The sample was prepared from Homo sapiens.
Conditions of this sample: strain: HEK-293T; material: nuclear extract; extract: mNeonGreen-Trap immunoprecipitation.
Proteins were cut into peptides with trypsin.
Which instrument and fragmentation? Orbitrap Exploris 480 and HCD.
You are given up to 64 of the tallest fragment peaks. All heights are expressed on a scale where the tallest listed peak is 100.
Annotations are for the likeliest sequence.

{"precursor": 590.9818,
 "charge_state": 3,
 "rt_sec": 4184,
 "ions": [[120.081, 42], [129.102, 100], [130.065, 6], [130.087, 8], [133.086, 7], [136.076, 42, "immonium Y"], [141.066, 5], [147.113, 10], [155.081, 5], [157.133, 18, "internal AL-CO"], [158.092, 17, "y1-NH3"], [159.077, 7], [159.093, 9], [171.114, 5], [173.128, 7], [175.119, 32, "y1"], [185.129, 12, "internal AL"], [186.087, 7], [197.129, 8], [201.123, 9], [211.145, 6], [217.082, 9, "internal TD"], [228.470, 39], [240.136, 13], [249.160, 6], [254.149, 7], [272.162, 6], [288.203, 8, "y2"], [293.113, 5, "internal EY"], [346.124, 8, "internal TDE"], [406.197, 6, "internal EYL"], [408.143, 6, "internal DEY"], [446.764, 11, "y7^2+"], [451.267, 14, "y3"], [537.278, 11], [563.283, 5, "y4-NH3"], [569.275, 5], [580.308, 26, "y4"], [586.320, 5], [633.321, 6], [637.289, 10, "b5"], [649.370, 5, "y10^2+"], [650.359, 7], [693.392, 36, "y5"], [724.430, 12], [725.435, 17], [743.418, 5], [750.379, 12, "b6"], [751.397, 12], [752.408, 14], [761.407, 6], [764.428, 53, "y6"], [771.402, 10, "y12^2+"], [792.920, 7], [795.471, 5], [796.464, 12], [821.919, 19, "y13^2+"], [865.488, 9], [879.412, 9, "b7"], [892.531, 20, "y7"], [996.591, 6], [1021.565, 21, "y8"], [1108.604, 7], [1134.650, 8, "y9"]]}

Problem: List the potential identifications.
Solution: KTDEYLEKALEYLR (0.99)